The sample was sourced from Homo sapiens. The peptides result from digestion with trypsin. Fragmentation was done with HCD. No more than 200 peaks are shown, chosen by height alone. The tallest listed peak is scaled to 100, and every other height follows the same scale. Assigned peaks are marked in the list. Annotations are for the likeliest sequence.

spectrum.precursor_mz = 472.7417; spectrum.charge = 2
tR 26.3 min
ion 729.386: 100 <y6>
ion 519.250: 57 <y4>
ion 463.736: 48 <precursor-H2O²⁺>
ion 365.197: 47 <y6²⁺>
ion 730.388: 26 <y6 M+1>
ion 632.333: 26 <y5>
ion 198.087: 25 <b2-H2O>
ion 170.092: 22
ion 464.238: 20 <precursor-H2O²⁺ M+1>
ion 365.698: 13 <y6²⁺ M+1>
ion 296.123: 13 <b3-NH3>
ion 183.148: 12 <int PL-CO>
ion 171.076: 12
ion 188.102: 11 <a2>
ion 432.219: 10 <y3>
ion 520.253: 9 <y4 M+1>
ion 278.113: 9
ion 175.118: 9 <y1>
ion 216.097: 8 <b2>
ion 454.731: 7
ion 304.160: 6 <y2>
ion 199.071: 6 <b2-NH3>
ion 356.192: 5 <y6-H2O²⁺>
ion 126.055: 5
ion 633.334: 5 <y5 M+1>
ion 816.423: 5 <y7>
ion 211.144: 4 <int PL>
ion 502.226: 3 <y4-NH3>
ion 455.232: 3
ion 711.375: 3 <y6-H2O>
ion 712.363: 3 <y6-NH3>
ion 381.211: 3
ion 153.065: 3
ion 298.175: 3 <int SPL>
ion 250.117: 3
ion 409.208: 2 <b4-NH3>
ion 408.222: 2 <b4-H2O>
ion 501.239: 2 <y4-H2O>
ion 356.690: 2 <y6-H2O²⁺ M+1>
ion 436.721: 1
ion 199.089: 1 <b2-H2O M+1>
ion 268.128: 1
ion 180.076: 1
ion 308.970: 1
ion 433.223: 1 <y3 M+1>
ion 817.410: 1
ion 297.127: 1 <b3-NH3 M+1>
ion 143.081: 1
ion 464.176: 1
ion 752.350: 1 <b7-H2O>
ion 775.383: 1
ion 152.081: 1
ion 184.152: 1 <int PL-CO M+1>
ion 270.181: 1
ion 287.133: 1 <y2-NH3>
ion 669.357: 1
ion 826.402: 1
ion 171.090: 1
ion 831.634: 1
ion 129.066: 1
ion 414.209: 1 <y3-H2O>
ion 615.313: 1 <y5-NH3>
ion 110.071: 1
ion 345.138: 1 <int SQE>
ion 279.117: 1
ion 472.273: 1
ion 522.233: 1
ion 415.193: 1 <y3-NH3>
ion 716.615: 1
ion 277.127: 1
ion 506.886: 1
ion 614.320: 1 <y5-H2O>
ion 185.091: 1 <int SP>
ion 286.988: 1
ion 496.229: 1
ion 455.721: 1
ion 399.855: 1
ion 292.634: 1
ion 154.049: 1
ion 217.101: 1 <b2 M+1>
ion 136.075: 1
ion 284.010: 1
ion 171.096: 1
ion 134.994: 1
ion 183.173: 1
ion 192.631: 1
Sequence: QSPLSQER
Chance of being right: 99%
PTMs: none | Elemental formula: C38H65N13O15 | Theoretical neutral mass: 943.4723 Da | Precursor mass error: -3.7 ppm | Matched intensity: 85% | Backbone bonds with an ion: 7 of 7 | Organism: Homo sapiens | Measured neutral mass: 943.469 Da